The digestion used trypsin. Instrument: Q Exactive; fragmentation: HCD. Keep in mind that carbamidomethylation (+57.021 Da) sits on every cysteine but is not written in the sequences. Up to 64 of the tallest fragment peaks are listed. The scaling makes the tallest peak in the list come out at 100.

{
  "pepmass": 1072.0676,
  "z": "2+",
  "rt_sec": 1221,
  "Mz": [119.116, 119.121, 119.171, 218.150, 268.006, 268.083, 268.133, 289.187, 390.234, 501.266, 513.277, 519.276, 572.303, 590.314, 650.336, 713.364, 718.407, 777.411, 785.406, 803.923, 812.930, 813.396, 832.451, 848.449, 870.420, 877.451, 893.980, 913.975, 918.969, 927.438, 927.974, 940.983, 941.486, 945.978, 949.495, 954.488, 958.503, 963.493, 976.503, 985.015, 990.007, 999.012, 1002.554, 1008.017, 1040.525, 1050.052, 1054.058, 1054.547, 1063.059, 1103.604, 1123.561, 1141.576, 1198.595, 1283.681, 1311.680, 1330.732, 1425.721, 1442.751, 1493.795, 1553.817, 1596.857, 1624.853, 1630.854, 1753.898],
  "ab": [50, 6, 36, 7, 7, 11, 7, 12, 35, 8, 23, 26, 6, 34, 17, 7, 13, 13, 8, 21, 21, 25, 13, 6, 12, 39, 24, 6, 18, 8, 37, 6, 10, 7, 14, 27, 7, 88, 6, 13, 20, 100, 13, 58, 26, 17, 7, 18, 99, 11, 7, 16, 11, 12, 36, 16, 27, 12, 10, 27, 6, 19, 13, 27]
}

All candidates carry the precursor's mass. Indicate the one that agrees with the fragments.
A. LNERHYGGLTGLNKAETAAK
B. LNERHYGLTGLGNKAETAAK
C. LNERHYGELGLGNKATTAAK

It's A: LNERHYGGLTGLNKAETAAK.

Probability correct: 0.99
Fragment matches:
  218.150 y2
  289.187 y3
  390.234 y4
  501.266 y5-H2O
  513.277 b4
  519.276 y5
  572.303 y6-H2O
  590.314 y6
  650.336 b5
  713.364 b13 2+
  718.407 y7
  777.411 b14 2+
  785.406 a6
  803.923 b15-H2O 2+
  812.930 b15 2+
  813.396 b6
  832.451 y8
  870.420 b7
  877.451 b16 2+
  893.980 y17 2+
  918.969 b17-H2O 2+
  927.438 b8
  927.974 b17 2+
  949.495 y18-H2O 2+
  954.488 b18-H2O 2+
  958.503 y18 2+
  963.493 b18 2+
  990.007 b19-H2O 2+
  999.012 b19 2+
  1002.554 y10
  1040.525 b9
  1063.059 parent-H2O 2+
  1103.604 y11
  1123.561 b10-H2O
  1141.576 b10
  1198.595 b11
  1283.681 a12
  1311.680 b12
  1330.732 y14
  1425.721 b13
  1493.795 y15
  1553.817 b14
  1596.857 a15
  1624.853 b15
  1630.854 y16
  1753.898 b16